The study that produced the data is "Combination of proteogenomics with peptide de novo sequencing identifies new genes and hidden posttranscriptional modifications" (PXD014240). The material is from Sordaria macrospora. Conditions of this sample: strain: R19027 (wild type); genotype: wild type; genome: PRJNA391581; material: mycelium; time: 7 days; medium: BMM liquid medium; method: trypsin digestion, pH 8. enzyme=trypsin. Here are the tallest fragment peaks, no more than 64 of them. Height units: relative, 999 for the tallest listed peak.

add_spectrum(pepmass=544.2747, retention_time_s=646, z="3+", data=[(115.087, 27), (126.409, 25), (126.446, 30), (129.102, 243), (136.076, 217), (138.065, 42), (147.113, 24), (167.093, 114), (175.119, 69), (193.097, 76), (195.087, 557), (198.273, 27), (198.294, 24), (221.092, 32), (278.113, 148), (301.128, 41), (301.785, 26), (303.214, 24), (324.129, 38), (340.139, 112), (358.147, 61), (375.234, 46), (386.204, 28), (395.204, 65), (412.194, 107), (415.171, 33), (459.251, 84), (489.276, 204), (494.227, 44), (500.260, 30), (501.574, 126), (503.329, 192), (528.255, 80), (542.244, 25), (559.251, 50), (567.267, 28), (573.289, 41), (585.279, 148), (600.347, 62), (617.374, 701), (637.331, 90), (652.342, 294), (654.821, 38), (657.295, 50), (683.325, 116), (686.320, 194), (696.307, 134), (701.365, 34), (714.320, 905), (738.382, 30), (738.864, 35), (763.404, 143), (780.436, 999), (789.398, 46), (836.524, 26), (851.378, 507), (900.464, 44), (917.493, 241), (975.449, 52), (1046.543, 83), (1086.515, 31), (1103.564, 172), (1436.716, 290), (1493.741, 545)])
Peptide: HGYGLGEHYNSLRK [99%]
Mods: none; Chemical formula: C72H107N23O21; Monoisotopic mass: 1629.8012 Da; Share of listed intensity explained: 81%; Bond coverage: 12 of 13; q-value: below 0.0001; Source protein: OTU domain-containing protein (SMACR_08372, A0A8S8ZPL2); Protein positions: 313-326; Stretches of unproven order: S11-L12
Matched peaks: 129.102 (y1-H2O+), 136.076 (immonium Y), 147.113 (y1+), 167.093 (a2+), 193.097 (int GY-CO), 195.087 (b2+), 221.092 (int GY), 278.113 (int YN), 301.128 (int HY), 303.214 (y2+), 324.129 (int GEH), 340.139 (b3-H2O+), 358.147 (b3+), 415.171 (b4+), 459.251 (y7++), 500.260 (a5+), 503.329 (y4+), 528.255 (b5+), 567.267 (b6-H2O+), 585.279 (b6+), 600.347 (y5-NH3+), 617.374 (y5+), 637.331 (y11++), 686.320 (a7+), 696.307 (b7-H2O+), 714.320 (b7+), 738.864 (y13-NH3++), 763.404 (y6-NH3+), 780.436 (y6+), 851.378 (b8+), 900.464 (y7-NH3+), 917.493 (y7+), 1046.543 (y8+), 1103.564 (y9+), 1436.716 (y12+), 1493.741 (y13+)